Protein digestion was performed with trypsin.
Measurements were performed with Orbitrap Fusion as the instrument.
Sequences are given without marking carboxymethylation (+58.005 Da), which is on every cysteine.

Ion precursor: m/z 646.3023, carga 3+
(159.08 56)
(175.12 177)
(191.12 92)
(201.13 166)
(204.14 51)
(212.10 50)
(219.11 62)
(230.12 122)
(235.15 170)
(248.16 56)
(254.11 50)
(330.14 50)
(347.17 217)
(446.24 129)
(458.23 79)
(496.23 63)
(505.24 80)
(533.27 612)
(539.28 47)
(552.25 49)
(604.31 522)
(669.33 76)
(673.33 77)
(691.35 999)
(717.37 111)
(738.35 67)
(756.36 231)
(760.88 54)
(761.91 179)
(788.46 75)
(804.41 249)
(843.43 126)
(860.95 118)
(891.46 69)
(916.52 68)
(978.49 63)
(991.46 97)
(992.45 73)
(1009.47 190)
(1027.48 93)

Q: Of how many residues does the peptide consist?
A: It has 18 residues.

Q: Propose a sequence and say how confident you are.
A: (ac)-DIQM(ox)TQSPSSLSASVGDR (98%)

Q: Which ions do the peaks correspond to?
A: y1 +R (175.12); y3 +GD (347.17); y4 +V (446.24); y5 +S (533.27); y6 +A (604.31); y7 +S (691.35); y9 +SL (891.46); y10 +S (978.49); y3-NH3 (330.14); y7-H2O (673.33); internal SA (159.08); internal SL (201.13); internal TQ-H2O (212.10); internal TQ (230.12)

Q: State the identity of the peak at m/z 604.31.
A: m/z 604.31 represents y6, namely the last 6 residues (ASVGDR), charge 1+.

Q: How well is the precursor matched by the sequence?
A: Calculated m/z 646.3021 implies an error of +0.4 ppm.